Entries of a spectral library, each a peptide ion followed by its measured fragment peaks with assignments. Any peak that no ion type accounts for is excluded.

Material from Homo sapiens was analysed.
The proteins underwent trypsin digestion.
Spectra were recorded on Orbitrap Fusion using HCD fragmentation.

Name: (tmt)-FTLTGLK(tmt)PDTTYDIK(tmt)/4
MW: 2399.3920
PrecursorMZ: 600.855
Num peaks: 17
120.08 27 imm. F
136.08 57 imm. Y
230.17 100 whole tag
376.28 91 y1
377.24 11 b1
478.28 16 b2
489.36 49 y2
528.36 7 int GLK(tmt)
591.37 12 b3
604.39 39 y3
610.39 72 b7++
692.41 7 b4
716.42 18 b9++
749.44 15 b5
767.45 21 y4
817.48 6 b11++
868.49 6 y5
Confidence in the match: very high